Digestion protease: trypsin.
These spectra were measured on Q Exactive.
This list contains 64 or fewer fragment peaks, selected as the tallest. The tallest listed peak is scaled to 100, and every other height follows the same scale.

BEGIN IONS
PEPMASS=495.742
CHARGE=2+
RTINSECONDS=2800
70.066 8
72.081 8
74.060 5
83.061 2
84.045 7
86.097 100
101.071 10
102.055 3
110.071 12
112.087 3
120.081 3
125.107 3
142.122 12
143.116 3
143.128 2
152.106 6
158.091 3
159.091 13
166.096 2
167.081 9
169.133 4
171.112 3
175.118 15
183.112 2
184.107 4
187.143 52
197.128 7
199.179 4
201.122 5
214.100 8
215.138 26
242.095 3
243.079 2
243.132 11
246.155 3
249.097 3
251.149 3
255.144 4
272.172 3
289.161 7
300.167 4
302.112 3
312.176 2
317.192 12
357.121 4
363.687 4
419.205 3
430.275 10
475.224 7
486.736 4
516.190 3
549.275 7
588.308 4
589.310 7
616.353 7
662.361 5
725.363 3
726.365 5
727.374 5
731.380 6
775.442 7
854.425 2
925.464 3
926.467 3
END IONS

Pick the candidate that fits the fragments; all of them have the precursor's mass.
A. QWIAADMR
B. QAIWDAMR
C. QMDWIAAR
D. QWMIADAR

Final answer: C, QMDWIAAR.

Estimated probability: 0.99
Peak identities: [(84.05, "immonium Q-NH3"), (86.10, "immonium L/I"), (101.07, "a1"), (112.09, "immonium R-NH3"), (158.09, "y1-NH3"), (159.09, "immonium W"), (175.12, "y1"), (242.10, "b2-H2O"), (243.08, "b2-NH3"), (246.16, "y2"), (300.17, "y3-NH3"), (317.19, "y3"), (357.12, "b3-H2O"), (430.28, "y4"), (486.74, "parent-H2O++"), (616.35, "y5"), (731.38, "y6")]